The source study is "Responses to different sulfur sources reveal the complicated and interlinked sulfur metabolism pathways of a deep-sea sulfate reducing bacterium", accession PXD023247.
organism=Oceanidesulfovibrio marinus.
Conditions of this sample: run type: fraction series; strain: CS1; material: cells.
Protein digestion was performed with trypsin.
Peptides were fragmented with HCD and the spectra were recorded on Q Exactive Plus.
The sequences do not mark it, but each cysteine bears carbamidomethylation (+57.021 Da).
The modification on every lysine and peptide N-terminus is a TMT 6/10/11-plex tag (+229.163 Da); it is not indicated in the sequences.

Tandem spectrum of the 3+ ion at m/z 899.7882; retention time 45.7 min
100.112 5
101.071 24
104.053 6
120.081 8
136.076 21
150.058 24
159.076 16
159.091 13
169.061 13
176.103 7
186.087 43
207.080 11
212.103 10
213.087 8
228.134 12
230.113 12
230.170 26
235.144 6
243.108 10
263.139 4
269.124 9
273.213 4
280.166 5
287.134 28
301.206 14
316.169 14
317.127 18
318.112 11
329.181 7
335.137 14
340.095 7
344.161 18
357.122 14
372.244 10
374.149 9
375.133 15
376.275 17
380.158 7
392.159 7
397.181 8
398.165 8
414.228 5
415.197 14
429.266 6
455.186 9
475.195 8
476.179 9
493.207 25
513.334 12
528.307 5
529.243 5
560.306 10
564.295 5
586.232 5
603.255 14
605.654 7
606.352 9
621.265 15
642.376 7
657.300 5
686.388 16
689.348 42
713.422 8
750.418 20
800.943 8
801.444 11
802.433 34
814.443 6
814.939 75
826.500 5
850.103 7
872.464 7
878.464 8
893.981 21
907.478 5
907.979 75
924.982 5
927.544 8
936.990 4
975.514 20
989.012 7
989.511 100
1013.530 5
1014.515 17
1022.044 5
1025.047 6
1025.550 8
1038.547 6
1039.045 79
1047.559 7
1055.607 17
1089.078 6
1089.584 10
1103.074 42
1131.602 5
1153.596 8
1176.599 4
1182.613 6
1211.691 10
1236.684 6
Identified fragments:
101.071: imm(Q)
104.053: imm(M)
136.076: imm(Y)
150.058: y1
159.076: int. TG
159.091: imm(W)
186.087: int. GQ
207.080: y2
212.103: int. QT-H2O
213.087: int. PD
228.134: int. VQ
230.113: int. QT
230.170: intact tag
235.144: int. YV-CO
243.108: int. GQG
263.139: int. YV
269.124: int. QTG-H2O
273.213: a1
287.134: int. QTG
301.206: b1
317.127: y3-H2O
318.112: y3-NH3
329.181: int. VQT
335.137: y3
372.244: b2
374.149: y4-H2O
375.133: y4-NH3
392.159: y4
415.197: int. QTGQ
429.266: b3
475.195: y5-H2O
476.179: y5-NH3
493.207: y5
560.306: b4
603.255: y6-H2O
621.265: y6
686.388: b9++
689.348: b5
750.418: b10++
801.444: int. KQEW
802.433: b6
814.939: b11++
907.979: b12++
989.511: b13++
1013.530: int. PDKQEW
1014.515: b8
1039.045: b14++
1103.074: b15++
1153.596: b16++
Peptide matches:
  AAGMELPDKQEWYVQTGQGM, 99%
PTMs: only the fixed ones | Elemental formula: C113[13C]8H187N27[15N]2O36S2 | Calculated monoisotopic mass: 2696.3344 Da | Mass error: +3.1 ppm | Explained intensity: 71% | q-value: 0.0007 | From protein: Tungsten ABC transporter substrate-binding protein (DQK91_04890, A0A6P1ZKL6) | Residues: 157-176 | Precursor neutral mass: 2696.343 Da | Residues the ladder does not order: P7-D8